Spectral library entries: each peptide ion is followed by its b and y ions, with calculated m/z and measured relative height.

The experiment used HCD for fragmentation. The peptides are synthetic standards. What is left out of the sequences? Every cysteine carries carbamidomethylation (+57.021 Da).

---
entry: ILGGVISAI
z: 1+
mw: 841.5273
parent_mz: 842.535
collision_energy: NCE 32
mz_array: [132.10, 203.14, 227.18, 284.20, 290.17, 341.22, 403.26, 440.29, 553.37, 616.37, 640.40, 711.44, 729.45]
intensity_array: [2, 9, 21, 4, 7, 36, 7, 100, 13, 2, 4, 5, 1]
ann: ["y1", "y2", "b2", "b3", "y3", "b4", "y4", "b5", "b6", "y7", "b7", "b8", "y8"]

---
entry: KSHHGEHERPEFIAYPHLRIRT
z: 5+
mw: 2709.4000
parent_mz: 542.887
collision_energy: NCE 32
mz_array: [120.07, 216.13, 245.63, 274.14, 298.19, 329.72, 338.66, 352.54, 353.19, 366.84, 389.25, 398.25, 407.19, 442.21, 446.78, 490.25, 491.23, 528.31, 528.93, 538.30, 547.27, 549.76, 552.61, 563.83, 620.37, 633.35, 662.81, 676.32, 679.04, 693.90, 722.05, 736.34, 741.06, 786.75, 792.89, 806.95, 828.41]
intensity_array: [8, 5, 7, 3, 3, 3, 10, 3, 12, 3, 3, 2, 3, 7, 47, 8, 8, 25, 3, 5, 7, 3, 3, 100, 20, 42, 7, 2, 47, 10, 18, 15, 80, 60, 3, 10, 3]
ann: ["y1", "b2", "b4^2+", "b5^2+", "y7^3+", "y5^2+", "b6^2+", "y8^3+", "b3", "b9^3+", "y3", "y6^2+", "b7^2+", "b11^3+", "y7^2+", "b4", "b12^3+", "y8^2+", "b13^3+", "y13^3+", "b5", "b9^2+", "b14^3+", "y9^2+", "y10^2+", "y15^3+", "b11^2+", "b6", "y16^3+", "y11^2+", "y17^3+", "b12^2+", "y18^3+", "y19^3+", "b13^2+", "y13^2+", "b14^2+"]

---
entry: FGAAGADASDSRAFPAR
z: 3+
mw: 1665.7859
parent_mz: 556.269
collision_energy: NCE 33
mz_array: [175.12, 205.10, 276.13, 343.21, 347.17, 402.73, 460.24, 490.28, 503.76, 539.28, 561.31, 596.79, 632.31, 660.82, 696.34, 731.86, 760.37, 804.45]
intensity_array: [14, 56, 33, 6, 3, 48, 1, 2, 4, 47, 4, 23, 17, 100, 71, 37, 60, 2]
ann: ["y1", "b2", "b3", "y3", "b4", "y7^2+", "y8^2+", "y4", "y9^2+", "y10^2+", "y5", "y11^2+", "y12^2+", "y13^2+", "y14^2+", "y15^2+", "y16^2+", "y7"]